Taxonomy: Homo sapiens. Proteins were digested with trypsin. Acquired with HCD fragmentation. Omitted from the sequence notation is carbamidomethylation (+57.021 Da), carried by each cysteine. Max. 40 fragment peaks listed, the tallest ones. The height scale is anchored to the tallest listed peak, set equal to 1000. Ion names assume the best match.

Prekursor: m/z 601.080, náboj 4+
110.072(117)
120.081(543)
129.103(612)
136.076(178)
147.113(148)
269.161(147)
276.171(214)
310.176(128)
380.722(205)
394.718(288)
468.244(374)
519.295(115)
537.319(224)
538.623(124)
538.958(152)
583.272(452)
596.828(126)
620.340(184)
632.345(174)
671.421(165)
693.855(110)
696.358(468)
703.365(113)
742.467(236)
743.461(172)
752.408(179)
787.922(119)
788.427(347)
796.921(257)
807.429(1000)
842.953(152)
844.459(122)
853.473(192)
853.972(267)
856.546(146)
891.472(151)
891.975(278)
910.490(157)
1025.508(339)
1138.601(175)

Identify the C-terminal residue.
It is lysine (K).

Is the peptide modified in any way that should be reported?
No, none to report.

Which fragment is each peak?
{"147.11": "y1+ +K", "310.18": "y2+ +Y", "468.24": "y4+ +GT", "583.27": "y5+ +D", "696.36": "y6+ +L", "910.49": "y8+ +TL", "1025.51": "y9+ +D", "1138.60": "y10+ +L", "807.43": "y14++", "538.62": "y14+++", "842.95": "y15++ +A", "891.47": "y16++ +P", "276.17": "b2+ +FK", "519.30": "b4+ +DK", "620.34": "b5+ +T", "788.43": "b7+ +PA", "394.72": "b7++", "632.35": "b11++", "796.92": "b14++ +LDT", "853.47": "b15++ +L", "129.10": "y1-H2O+", "693.86": "y12-NH3++", "787.92": "b14-H2O++", "844.46": "b15-H2O++", "110.07": "Imm-H", "120.08": "Imm-F", "136.08": "Imm-Y", "538.96": "y14+++ 13C", "853.97": "b15++ 13C", "891.98": "y16++ 13C"}

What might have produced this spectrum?
FKDKTPAPLQHLDTLLDGTYK
Confidence in the match: near certain, 99%

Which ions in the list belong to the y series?
y1, y2, y4, y5, y6, y8, y9, y10, y14, y15 and y16.

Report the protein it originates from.
Protein PTHB1 (BBS9, Q3SYG4), residues 684 to 704.